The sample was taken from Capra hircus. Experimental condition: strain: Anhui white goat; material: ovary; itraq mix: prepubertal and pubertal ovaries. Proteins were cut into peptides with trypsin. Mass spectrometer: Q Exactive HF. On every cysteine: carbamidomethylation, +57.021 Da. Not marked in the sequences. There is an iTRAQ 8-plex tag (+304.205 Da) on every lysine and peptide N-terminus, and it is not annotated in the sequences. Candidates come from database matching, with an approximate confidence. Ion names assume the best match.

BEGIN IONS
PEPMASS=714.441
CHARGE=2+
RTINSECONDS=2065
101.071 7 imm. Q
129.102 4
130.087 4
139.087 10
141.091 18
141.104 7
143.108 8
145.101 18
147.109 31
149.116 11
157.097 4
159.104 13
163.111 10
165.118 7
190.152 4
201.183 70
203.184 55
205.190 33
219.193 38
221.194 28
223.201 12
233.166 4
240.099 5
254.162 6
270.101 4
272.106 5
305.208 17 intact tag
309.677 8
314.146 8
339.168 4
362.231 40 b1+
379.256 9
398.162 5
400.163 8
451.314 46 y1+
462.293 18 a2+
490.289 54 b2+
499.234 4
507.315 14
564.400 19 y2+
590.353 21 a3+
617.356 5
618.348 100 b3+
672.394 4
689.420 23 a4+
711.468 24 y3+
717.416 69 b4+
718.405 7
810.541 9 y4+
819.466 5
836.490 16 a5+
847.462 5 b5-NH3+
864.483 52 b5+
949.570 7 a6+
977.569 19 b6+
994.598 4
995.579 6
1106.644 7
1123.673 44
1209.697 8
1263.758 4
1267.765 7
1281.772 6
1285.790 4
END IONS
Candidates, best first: {"GQQVFLK": "99%"}
Calculated mass: 1426.8758 Da | Explained intensity: 49% | Cleavages seen: 6 of 6 | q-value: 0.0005 | Precursor neutral mass: 1426.867 Da